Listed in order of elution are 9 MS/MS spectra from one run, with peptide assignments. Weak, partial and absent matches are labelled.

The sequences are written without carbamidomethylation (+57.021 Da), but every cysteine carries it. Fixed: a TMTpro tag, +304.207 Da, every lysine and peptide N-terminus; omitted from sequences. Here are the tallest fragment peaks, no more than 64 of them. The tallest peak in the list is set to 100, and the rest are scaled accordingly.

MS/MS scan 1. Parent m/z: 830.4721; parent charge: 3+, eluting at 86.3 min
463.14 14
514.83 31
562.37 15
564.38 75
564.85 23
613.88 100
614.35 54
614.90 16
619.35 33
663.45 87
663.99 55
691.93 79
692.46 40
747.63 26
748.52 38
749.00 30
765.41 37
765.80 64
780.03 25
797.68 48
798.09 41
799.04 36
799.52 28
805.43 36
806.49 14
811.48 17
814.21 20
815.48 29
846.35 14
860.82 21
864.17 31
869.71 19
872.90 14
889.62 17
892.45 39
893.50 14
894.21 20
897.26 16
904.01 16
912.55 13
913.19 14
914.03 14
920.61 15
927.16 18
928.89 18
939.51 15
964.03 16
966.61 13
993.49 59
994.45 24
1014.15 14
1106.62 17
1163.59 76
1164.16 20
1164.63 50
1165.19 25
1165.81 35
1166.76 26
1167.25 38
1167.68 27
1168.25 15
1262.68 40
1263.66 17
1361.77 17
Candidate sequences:
* KGAYVVVGITSWGVGCAR picked at isotope +1 | 99%
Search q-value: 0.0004
Identified fragments:
463.14 14 y4
514.83 31 b4++
562.37 15 y5
564.38 75 b5++
564.85 23 n/a
613.88 100 b6++
614.35 54 n/a
614.90 16 n/a
619.35 33 y6
663.45 87 b7++
663.99 55 n/a
691.93 79 b8++
692.46 40 n/a
747.63 26 n/a
748.52 38 b9++
749.00 30 n/a
765.41 37 n/a
765.80 64 n/a
780.03 25 n/a
797.68 48 n/a
798.09 41 n/a
799.04 36 n/a
799.52 28 n/a
805.43 36 y7
806.49 14 y7 isotope
811.48 17 n/a
814.21 20 n/a
815.48 29 n/a
846.35 14 n/a
860.82 21 n/a
864.17 31 n/a
869.71 19 n/a
872.90 14 n/a
889.62 17 n/a
892.45 39 y8
893.50 14 y8 isotope
894.21 20 n/a
897.26 16 n/a
904.01 16 n/a
912.55 13 n/a
913.19 14 n/a
914.03 14 n/a
920.61 15 n/a
927.16 18 n/a
928.89 18 n/a
939.51 15 n/a
964.03 16 b13++
966.61 13 n/a
993.49 59 y9
994.45 24 y9 isotope
1014.15 14 n/a
1106.62 17 y10
1163.59 76 y11
1164.16 20 n/a
1164.63 50 n/a
1165.19 25 n/a
1165.81 35 n/a
1166.76 26 n/a
1167.25 38 n/a
1167.68 27 n/a
1168.25 15 n/a
1262.68 40 y12
1263.66 17 y12 isotope
1361.77 17 y13

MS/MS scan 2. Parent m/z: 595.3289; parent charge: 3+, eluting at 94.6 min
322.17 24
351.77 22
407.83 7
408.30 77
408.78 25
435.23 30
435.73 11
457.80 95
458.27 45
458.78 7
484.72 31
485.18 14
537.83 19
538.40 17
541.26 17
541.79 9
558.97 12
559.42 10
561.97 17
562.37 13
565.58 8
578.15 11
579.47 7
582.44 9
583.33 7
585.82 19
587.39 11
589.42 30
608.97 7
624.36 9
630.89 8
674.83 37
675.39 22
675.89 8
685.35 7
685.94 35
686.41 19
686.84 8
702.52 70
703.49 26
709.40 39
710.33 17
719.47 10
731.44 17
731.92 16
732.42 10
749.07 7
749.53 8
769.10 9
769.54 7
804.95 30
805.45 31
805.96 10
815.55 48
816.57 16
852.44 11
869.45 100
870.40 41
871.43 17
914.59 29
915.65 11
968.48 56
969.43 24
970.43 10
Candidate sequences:
* VGQLLVCNCIFR picked at isotope +1 | 99%
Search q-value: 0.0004
Identified fragments:
322.17 24 y2
351.77 22 n/a
407.83 7 n/a
408.30 77 n/a
408.78 25 n/a
435.23 30 y3 or y6++
435.73 11 n/a
457.80 95 b6++
458.27 45 n/a
458.78 7 n/a
484.72 31 y7++
485.18 14 n/a
537.83 19 b7++
538.40 17 n/a
541.26 17 y8++
541.79 9 n/a
558.97 12 n/a
559.42 10 n/a
561.97 17 n/a
562.37 13 n/a
565.58 8 n/a
578.15 11 n/a
579.47 7 n/a
582.44 9 n/a
583.33 7 n/a
585.82 19 b8-H2O++
587.39 11 n/a
589.42 30 b3
608.97 7 n/a
624.36 9 n/a
630.89 8 n/a
674.83 37 b9++
675.39 22 n/a
675.89 8 n/a
685.35 7 b4-NH3
685.94 35 n/a
686.41 19 n/a
686.84 8 n/a
702.52 70 b4
703.49 26 b4 isotope
709.40 39 y5
710.33 17 y5 isotope
719.47 10 n/a
731.44 17 b10++
731.92 16 n/a
732.42 10 n/a
749.07 7 n/a
749.53 8 n/a
769.10 9 n/a
769.54 7 n/a
804.95 30 b11++
805.45 31 n/a
805.96 10 n/a
815.55 48 b5
816.57 16 b5 isotope
852.44 11 n/a
869.45 100 y6
870.40 41 y6 isotope
871.43 17 n/a
914.59 29 b6
915.65 11 b6 isotope
968.48 56 y7
969.43 24 y7 isotope
970.43 10 n/a

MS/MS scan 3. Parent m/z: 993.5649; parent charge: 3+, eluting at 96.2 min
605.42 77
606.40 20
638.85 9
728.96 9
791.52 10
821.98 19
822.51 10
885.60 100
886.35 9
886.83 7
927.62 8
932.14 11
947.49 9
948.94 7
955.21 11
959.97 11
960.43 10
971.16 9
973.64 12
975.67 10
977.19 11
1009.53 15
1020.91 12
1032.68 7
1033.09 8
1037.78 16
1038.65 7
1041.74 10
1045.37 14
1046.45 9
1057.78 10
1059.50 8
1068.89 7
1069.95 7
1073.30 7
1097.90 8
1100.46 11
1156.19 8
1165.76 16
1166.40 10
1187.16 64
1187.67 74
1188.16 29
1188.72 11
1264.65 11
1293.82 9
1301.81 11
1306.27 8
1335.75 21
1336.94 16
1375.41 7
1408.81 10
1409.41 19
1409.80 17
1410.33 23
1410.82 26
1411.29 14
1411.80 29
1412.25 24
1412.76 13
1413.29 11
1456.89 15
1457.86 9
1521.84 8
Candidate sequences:
* ASQSISSWLAWYQQKPGK picked at isotope +1 | 99%
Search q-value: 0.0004
Identified fragments:
605.42 77 y3
606.40 20 y3 isotope
638.85 9 n/a
728.96 9 y7++
791.52 10 b5
821.98 19 y8++
822.51 10 n/a
885.60 100 n/a
886.35 9 n/a
886.83 7 n/a
927.62 8 n/a
932.14 11 n/a
947.49 9 b7-H2O
948.94 7 n/a
955.21 11 n/a
959.97 11 n/a
960.43 10 n/a
971.16 9 b14++
973.64 12 n/a
975.67 10 n/a
977.19 11 n/a
1009.53 15 n/a
1020.91 12 n/a
1032.68 7 n/a
1033.09 8 n/a
1037.78 16 y4
1038.65 7 y4 isotope
1041.74 10 y12-H2O++
1045.37 14 n/a
1046.45 9 n/a
1057.78 10 n/a
1059.50 8 n/a
1068.89 7 n/a
1069.95 7 n/a
1073.30 7 n/a
1097.90 8 n/a
1100.46 11 n/a
1156.19 8 n/a
1165.76 16 y5
1166.40 10 n/a
1187.16 64 b15++
1187.67 74 n/a
1188.16 29 n/a
1188.72 11 n/a
1264.65 11 b9 or b17++
1293.82 9 y6
1301.81 11 y17++
1306.27 8 n/a
1335.75 21 b10
1336.94 16 b10 isotope
1375.41 7 n/a
1408.81 10 n/a
1409.41 19 n/a
1409.80 17 n/a
1410.33 23 n/a
1410.82 26 n/a
1411.29 14 n/a
1411.80 29 n/a
1412.25 24 n/a
1412.76 13 n/a
1413.29 11 n/a
1456.89 15 y7
1457.86 9 y7 isotope
1521.84 8 b11

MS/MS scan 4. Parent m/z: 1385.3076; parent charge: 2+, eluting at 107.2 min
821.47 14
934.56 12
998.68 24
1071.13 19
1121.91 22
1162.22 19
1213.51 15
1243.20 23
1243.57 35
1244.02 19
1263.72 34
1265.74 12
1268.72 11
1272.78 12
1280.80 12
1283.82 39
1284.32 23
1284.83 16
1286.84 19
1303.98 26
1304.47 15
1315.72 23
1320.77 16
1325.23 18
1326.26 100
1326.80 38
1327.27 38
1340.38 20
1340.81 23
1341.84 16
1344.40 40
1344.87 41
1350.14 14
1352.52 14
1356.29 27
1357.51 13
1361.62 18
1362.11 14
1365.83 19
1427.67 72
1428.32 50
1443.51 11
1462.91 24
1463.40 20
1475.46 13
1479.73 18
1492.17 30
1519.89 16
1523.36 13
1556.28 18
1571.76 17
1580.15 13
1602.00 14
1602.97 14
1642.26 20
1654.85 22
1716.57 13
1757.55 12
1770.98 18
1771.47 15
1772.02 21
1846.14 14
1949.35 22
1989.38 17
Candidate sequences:
* FNKPFVFLMIEQNTK picked at isotope +1 | 65%
Identified fragments:
821.47 14 n/a
934.56 12 n/a
998.68 24 b3
1071.13 19 n/a
1121.91 22 n/a
1162.22 19 n/a
1213.51 15 n/a
1243.20 23 n/a
1243.57 35 n/a
1244.02 19 n/a
1263.72 34 y8-NH3
1265.74 12 n/a
1268.72 11 n/a
1272.78 12 n/a
1280.80 12 y8
1283.82 39 n/a
1284.32 23 n/a
1284.83 16 n/a
1286.84 19 n/a
1303.98 26 n/a
1304.47 15 n/a
1315.72 23 n/a
1320.77 16 n/a
1325.23 18 n/a
1326.26 100 n/a
1326.80 38 n/a
1327.27 38 n/a
1340.38 20 n/a
1340.81 23 n/a
1341.84 16 n/a
1344.40 40 n/a
1344.87 41 n/a
1350.14 14 n/a
1352.52 14 n/a
1356.29 27 n/a
1357.51 13 n/a
1361.62 18 n/a
1362.11 14 n/a
1365.83 19 n/a
1427.67 72 y9
1428.32 50 n/a
1443.51 11 n/a
1462.91 24 n/a
1463.40 20 n/a
1475.46 13 n/a
1479.73 18 n/a
1492.17 30 n/a
1519.89 16 n/a
1523.36 13 n/a
1556.28 18 n/a
1571.76 17 n/a
1580.15 13 n/a
1602.00 14 b8
1602.97 14 b8 isotope
1642.26 20 n/a
1654.85 22 n/a
1716.57 13 n/a
1757.55 12 n/a
1770.98 18 y12
1771.47 15 n/a
1772.02 21 n/a
1846.14 14 b10
1949.35 22 n/a
1989.38 17 n/a

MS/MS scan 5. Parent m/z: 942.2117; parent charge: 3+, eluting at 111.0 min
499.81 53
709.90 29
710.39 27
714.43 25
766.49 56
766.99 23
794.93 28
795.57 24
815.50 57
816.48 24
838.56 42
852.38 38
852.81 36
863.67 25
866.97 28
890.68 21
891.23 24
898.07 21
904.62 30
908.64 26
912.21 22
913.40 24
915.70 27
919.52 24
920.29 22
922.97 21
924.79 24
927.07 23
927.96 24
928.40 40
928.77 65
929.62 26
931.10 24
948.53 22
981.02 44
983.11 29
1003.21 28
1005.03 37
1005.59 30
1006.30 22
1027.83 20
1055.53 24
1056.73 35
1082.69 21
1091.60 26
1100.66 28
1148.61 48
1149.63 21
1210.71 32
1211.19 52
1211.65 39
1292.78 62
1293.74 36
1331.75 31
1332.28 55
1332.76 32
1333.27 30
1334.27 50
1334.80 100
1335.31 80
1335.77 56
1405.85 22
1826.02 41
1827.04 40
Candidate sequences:
* VPLRIDSGLYLGSGYLTAIQNLR picked at isotope +1 | 99%
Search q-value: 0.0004
Identified fragments:
499.81 53 b6++
709.90 29 b10++
710.39 27 n/a
714.43 25 y6
766.49 56 b11++
766.99 23 n/a
794.93 28 b12++
795.57 24 n/a
815.50 57 y7
816.48 24 y7 isotope
838.56 42 b13++
852.38 38 n/a
852.81 36 n/a
863.67 25 n/a
866.97 28 b14++
890.68 21 n/a
891.23 24 n/a
898.07 21 n/a
904.62 30 y17-H2O++
908.64 26 n/a
912.21 22 n/a
913.40 24 y17++
915.70 27 n/a
919.52 24 n/a
920.29 22 n/a
922.97 21 n/a
924.79 24 n/a
927.07 23 n/a
927.96 24 n/a
928.40 40 n/a
928.77 65 y8
929.62 26 y8 isotope
931.10 24 n/a
948.53 22 b15++
981.02 44 n/a
983.11 29 n/a
1003.21 28 n/a
1005.03 37 b16++
1005.59 30 n/a
1006.30 22 n/a
1027.83 20 y19++
1055.53 24 b17++
1056.73 35 n/a
1082.69 21 n/a
1091.60 26 y9
1100.66 28 n/a
1148.61 48 y10
1149.63 21 y10 isotope
1210.71 32 y22++
1211.19 52 n/a
1211.65 39 b20++
1292.78 62 y12
1293.74 36 y12 isotope
1331.75 31 n/a
1332.28 55 n/a
1332.76 32 n/a
1333.27 30 n/a
1334.27 50 n/a
1334.80 100 n/a
1335.31 80 n/a
1335.77 56 n/a
1405.85 22 y13
1826.02 41 y17
1827.04 40 y17 isotope

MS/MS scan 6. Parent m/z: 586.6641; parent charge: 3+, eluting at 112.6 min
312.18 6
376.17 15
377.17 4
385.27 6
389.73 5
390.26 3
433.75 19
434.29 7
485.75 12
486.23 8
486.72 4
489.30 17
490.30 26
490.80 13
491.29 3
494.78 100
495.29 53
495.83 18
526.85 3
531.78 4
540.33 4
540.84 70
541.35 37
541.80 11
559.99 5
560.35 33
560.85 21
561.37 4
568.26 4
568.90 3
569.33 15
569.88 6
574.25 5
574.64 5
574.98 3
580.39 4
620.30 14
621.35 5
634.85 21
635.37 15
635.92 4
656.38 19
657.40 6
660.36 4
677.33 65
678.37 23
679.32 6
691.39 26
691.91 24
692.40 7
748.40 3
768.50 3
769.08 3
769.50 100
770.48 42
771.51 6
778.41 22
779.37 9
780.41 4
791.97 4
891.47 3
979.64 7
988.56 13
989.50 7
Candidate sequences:
* FFGLPITGMLNSR picked at isotope +1 | 99%
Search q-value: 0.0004
Protein match: Peptidase metallopeptidase domain-containing protein (EGK_05766, A0A8J8XUI8)
Location: 68-80
Identified fragments:
312.18 6 n/a
376.17 15 y3
377.17 4 y3 isotope
385.27 6 n/a
389.73 5 y7++
390.26 3 n/a
433.75 19 b5++
434.29 7 n/a
485.75 12 y9-H2O++
486.23 8 n/a
486.72 4 n/a
489.30 17 y4
490.30 26 b6++
490.80 13 n/a
491.29 3 n/a
494.78 100 y9++
495.29 53 n/a
495.83 18 n/a
526.85 3 n/a
531.78 4 n/a
540.33 4 n/a
540.84 70 b7++
541.35 37 n/a
541.80 11 n/a
559.99 5 n/a
560.35 33 b8-H2O++
560.85 21 n/a
561.37 4 n/a
568.26 4 n/a
568.90 3 n/a
569.33 15 b8++
569.88 6 n/a
574.25 5 n/a
574.64 5 n/a
574.98 3 n/a
580.39 4 n/a
620.30 14 y5
621.35 5 y5 isotope
634.85 21 b9++
635.37 15 n/a
635.92 4 n/a
656.38 19 b3
657.40 6 b3 isotope
660.36 4 y6-NH3
677.33 65 y6
678.37 23 y6 isotope
679.32 6 n/a
691.39 26 b10++
691.91 24 n/a
692.40 7 n/a
748.40 3 b11++
768.50 3 n/a
769.08 3 n/a
769.50 100 b4
770.48 42 b4 isotope
771.51 6 n/a
778.41 22 y7
779.37 9 y7 isotope
780.41 4 n/a
791.97 4 b12++
891.47 3 y8
979.64 7 b6
988.56 13 y9
989.50 7 y9 isotope

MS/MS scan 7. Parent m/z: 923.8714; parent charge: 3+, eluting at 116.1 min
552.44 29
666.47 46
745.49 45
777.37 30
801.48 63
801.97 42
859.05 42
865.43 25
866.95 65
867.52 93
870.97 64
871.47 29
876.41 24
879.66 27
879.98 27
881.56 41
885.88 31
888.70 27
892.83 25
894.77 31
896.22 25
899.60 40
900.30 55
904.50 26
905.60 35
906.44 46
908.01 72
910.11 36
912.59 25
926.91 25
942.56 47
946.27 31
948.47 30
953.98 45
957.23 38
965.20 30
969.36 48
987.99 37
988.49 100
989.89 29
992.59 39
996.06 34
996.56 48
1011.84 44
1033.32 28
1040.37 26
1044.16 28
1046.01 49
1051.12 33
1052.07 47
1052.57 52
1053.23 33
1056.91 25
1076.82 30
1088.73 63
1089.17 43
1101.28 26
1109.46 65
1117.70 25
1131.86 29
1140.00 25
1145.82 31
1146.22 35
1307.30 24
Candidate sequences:
* FN[+0.9840]KPFVFLMIEQNTK | 60%
* FNKPFVFLMIEQNTK picked at isotope +1 | 30%
A deamidated peptide is hard to tell from a heavier isotope of the unmodified one.
Identified fragments, assuming the first:
552.44 29 y2
666.47 46 y3
745.49 45 b7++
777.37 30 n/a
801.48 63 n/a
801.97 42 b8++
859.05 42 n/a
865.43 25 n/a
866.95 65 n/a
867.52 93 b9++
870.97 64 n/a
871.47 29 n/a
876.41 24 n/a
879.66 27 n/a
879.98 27 n/a
881.56 41 n/a
885.88 31 y12++
888.70 27 n/a
892.83 25 n/a
894.77 31 n/a
896.22 25 n/a
899.60 40 n/a
900.30 55 n/a
904.50 26 n/a
905.60 35 n/a
906.44 46 n/a
908.01 72 n/a
910.11 36 n/a
912.59 25 n/a
926.91 25 n/a
942.56 47 n/a
946.27 31 n/a
948.47 30 n/a
953.98 45 n/a
957.23 38 n/a
965.20 30 n/a
969.36 48 n/a
987.99 37 n/a
988.49 100 b11++
989.89 29 n/a
992.59 39 n/a
996.06 34 n/a
996.56 48 n/a
1011.84 44 n/a
1033.32 28 n/a
1040.37 26 n/a
1044.16 28 n/a
1046.01 49 n/a
1051.12 33 n/a
1052.07 47 n/a
1052.57 52 b12++
1053.23 33 n/a
1056.91 25 n/a
1076.82 30 n/a
1088.73 63 n/a
1089.17 43 n/a
1101.28 26 n/a
1109.46 65 n/a
1117.70 25 n/a
1131.86 29 n/a
1140.00 25 n/a
1145.82 31 n/a
1146.22 35 n/a
1307.30 24 n/a

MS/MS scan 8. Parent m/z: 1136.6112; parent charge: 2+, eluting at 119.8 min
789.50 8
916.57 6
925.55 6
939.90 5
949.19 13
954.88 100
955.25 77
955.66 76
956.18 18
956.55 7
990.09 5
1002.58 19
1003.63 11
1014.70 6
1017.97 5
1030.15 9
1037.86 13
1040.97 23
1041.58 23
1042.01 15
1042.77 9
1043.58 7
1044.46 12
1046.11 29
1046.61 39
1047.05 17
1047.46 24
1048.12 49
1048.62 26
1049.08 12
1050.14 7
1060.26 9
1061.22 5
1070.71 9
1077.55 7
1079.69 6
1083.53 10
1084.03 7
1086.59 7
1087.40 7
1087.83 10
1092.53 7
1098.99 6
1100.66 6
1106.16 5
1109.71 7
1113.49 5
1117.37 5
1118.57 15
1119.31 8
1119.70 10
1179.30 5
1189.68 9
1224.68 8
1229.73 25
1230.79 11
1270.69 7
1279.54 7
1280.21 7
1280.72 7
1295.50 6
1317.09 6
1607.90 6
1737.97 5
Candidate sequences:
* TAALQNVNISGSFELQLY | 70%
Identified fragments:
789.50 8 b5
916.57 6 n/a
925.55 6 n/a
939.90 5 n/a
949.19 13 n/a
954.88 100 n/a
955.25 77 n/a
955.66 76 n/a
956.18 18 n/a
956.55 7 n/a
990.09 5 n/a
1002.58 19 b7
1003.63 11 b7 isotope
1014.70 6 n/a
1017.97 5 n/a
1030.15 9 n/a
1037.86 13 n/a
1040.97 23 n/a
1041.58 23 n/a
1042.01 15 n/a
1042.77 9 n/a
1043.58 7 n/a
1044.46 12 n/a
1046.11 29 n/a
1046.61 39 n/a
1047.05 17 n/a
1047.46 24 n/a
1048.12 49 n/a
1048.62 26 n/a
1049.08 12 n/a
1050.14 7 n/a
1060.26 9 n/a
1061.22 5 n/a
1070.71 9 n/a
1077.55 7 n/a
1079.69 6 n/a
1083.53 10 n/a
1084.03 7 n/a
1086.59 7 n/a
1087.40 7 n/a
1087.83 10 n/a
1092.53 7 n/a
1098.99 6 n/a
1100.66 6 n/a
1106.16 5 n/a
1109.71 7 n/a
1113.49 5 n/a
1117.37 5 n/a
1118.57 15 n/a
1119.31 8 n/a
1119.70 10 n/a
1179.30 5 n/a
1189.68 9 n/a
1224.68 8 n/a
1229.73 25 b9
1230.79 11 b9 isotope
1270.69 7 y11
1279.54 7 n/a
1280.21 7 n/a
1280.72 7 n/a
1295.50 6 n/a
1317.09 6 n/a
1607.90 6 b13
1737.97 5 n/a

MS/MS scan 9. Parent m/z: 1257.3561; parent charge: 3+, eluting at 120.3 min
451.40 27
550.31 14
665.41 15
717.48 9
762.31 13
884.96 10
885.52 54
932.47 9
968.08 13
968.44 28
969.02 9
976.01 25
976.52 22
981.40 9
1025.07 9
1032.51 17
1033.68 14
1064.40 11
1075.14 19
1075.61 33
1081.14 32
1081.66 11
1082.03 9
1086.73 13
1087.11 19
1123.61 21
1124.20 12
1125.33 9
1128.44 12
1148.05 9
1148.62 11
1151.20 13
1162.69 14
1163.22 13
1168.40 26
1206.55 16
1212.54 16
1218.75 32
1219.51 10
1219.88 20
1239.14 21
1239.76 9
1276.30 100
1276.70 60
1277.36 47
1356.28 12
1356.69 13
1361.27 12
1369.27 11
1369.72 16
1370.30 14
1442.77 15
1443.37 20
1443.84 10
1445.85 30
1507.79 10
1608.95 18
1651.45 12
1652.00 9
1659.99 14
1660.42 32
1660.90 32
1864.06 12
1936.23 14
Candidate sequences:
* MVVGASGGTQITTATALAIIYNLWFGYDVK picked at isotope +1 | 90%
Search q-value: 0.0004
Identified fragments:
451.40 27 y1
550.31 14 y2
665.41 15 y3
717.48 9 n/a
762.31 13 n/a
884.96 10 n/a
885.52 54 y5
932.47 9 b17++
968.08 13 n/a
968.44 28 b18++
969.02 9 n/a
976.01 25 n/a
976.52 22 n/a
981.40 9 n/a
1025.07 9 b19++
1032.51 17 y6
1033.68 14 y6 isotope
1064.40 11 n/a
1075.14 19 n/a
1075.61 33 n/a
1081.14 32 b20++
1081.66 11 n/a
1082.03 9 n/a
1086.73 13 n/a
1087.11 19 n/a
1123.61 21 n/a
1124.20 12 n/a
1125.33 9 n/a
1128.44 12 n/a
1148.05 9 n/a
1148.62 11 n/a
1151.20 13 n/a
1162.69 14 b21++
1163.22 13 n/a
1168.40 26 n/a
1206.55 16 n/a
1212.54 16 n/a
1218.75 32 y7
1219.51 10 n/a
1219.88 20 n/a
1239.14 21 n/a
1239.76 9 n/a
1276.30 100 b23++
1276.70 60 n/a
1277.36 47 n/a
1356.28 12 n/a
1356.69 13 n/a
1361.27 12 n/a
1369.27 11 n/a
1369.72 16 b24++
1370.30 14 n/a
1442.77 15 b25++
1443.37 20 n/a
1443.84 10 n/a
1445.85 30 y9
1507.79 10 b13
1608.95 18 y10
1651.45 12 n/a
1652.00 9 n/a
1659.99 14 b29++
1660.42 32 n/a
1660.90 32 n/a
1864.06 12 b17
1936.23 14 n/a

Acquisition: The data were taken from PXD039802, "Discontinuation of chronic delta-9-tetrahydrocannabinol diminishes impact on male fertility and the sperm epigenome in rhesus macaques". Taxonomy: Macaca mulatta. Conditions of this sample: run type: fraction series; material: seminal fluid; mixed conditions: pre-THC, moderate THC, heavy THC and post-discontinuation samples plus pooled reference. Proteins were digested with trypsin. Acquired on Orbitrap Fusion. Expect fragment mass errors of up to 0.5 m/z.